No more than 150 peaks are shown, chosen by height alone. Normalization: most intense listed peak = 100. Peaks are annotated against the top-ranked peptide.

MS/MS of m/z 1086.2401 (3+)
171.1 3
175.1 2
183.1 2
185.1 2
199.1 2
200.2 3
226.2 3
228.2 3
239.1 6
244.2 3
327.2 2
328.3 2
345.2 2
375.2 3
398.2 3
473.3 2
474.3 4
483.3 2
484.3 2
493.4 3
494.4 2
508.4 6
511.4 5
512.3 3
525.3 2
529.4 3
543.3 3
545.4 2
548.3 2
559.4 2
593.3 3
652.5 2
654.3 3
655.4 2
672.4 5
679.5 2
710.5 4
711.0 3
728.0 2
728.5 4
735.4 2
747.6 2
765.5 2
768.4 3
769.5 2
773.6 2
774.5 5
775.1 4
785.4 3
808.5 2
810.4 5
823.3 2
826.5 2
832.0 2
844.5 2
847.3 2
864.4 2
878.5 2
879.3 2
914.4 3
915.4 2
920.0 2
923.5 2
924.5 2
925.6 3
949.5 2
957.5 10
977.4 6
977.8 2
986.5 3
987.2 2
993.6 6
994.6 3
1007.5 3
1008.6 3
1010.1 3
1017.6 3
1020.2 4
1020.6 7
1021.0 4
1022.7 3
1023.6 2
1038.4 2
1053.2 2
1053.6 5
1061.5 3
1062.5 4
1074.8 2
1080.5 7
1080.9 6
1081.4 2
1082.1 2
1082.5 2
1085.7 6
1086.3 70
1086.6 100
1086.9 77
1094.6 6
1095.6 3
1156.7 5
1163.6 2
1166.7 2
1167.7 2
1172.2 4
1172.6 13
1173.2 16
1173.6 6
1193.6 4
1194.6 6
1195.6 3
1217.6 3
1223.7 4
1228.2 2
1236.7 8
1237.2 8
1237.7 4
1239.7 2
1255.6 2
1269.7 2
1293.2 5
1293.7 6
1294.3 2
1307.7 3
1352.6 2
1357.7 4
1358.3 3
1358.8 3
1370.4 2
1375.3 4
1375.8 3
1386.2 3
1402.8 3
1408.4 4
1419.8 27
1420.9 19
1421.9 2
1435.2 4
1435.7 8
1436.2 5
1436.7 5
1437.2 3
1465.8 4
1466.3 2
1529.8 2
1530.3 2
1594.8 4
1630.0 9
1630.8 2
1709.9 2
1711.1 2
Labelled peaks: y1 (175.1) | y4 (508.4) | y6 (710.5) | y9 (993.6) | y10 (1094.6) | y11 (1223.7) | y13 (1419.8) | y15++ (832.0) | y18++ (1010.1) | y19++ (1074.8) | y21++ (1172.6) | y22++ (1236.7) | y23++ (1293.2) | y24++ (1357.7) | y25++ (1408.4) | b2 (199.1) | b5 (543.3) | b6 (672.4) | b7 (785.4) | b12 (1352.6) | b13 (1465.8) | b14 (1594.8) | b15 (1709.9) | b18++ (1017.6) | b25++ (1375.3) | y13-NH3 (1402.8) | y14-H2O++ (765.5) | y21-H2O++ (1163.6) | b5-H2O (525.3) | b6-H2O (654.3) | b7-NH3 (768.4) | precursor-H2O+++ (1080.5) | y9 isotope (994.6) | y10 isotope (1095.6) | y13 isotope (1420.9) | b15 isotope (1711.1)
Suggested sequence: VVENTEIKPVENIEDKPVETGILSDSVFR
Reliability: 99%
Molecular formula: C143H234N36O50; Calculated mass: 3255.6875 Da; Explained intensity: 22%; Cleavages seen: 19 of 28; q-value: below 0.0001; From protein: Biofilm-associated protein (Nmar_1399, A9A3N3); Taxon: Nitrosopumilus maritimus; Neutral mass: 3255.698 Da; Residues the ladder does not order: E3-N4, P9-V10, P17-V18, G21-L23, S24-D25, S26-F28

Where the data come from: Biological source: Nitrosopumilus maritimus SCM1. Conditions of this sample: strain: SCM1; material: whole cells; medium: trace metal clean medium with 1 mM ammonia. Digestion protease: trypsin. MS instrument: Orbitrap Fusion. Fragment masses are of low resolution, good to about 0.5 m/z.